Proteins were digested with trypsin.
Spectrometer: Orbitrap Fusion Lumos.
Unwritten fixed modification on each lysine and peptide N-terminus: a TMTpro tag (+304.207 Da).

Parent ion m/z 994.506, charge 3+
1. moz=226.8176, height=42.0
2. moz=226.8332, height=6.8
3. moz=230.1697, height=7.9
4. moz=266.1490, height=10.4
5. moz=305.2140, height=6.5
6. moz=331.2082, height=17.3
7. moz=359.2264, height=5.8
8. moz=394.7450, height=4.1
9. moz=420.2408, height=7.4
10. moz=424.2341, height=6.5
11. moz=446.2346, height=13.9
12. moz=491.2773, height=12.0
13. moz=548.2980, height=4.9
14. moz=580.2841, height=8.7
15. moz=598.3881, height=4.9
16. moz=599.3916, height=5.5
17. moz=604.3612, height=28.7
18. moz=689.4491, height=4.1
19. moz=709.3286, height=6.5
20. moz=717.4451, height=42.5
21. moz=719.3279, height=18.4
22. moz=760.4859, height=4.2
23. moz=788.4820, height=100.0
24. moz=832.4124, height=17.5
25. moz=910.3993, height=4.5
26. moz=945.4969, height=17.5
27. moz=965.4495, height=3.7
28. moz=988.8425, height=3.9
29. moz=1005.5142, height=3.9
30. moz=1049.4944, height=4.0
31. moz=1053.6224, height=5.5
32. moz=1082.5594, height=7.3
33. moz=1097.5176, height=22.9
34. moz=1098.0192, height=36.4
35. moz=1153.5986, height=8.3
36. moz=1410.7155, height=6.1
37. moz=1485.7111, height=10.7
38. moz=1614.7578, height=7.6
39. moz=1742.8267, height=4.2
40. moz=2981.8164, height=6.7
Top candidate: DALLAPPAWQEGGSMAHLLGTDDVGR
Posterior probability: 99%
PTMs: only the fixed ones; Monoisotopic mass: 2980.5037 Da; Explained intensity: 77%; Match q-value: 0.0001; Measured neutral mass: 2980.496 Da; Residues whose order the peaks leave open: P6-A8, W9-Q10, G12-M15, G20-D22, V24-R26
Labelled peaks: b5 = 788.4820 | b4 = 717.4451 | y21++ isotope = 1098.0192 | b3 = 604.3612 | y21++ = 1097.5176 | y7 = 719.3279 | y8 = 832.4124 | y9 = 945.4969 | y3 = 331.2082 | y4 = 446.2346 | b2 = 491.2773 | y15 = 1485.7111 | int APP = 266.1490 | int PPAWQ = 580.2841 | y11 = 1153.5986 | y16 = 1614.7578 | b1 = 420.2408 | y10 = 1082.5594 | cleaved tag = 305.2140 | int PPAWQE = 709.3286 | b8 = 1053.6224 | a5 = 760.4859 | a4 = 689.4491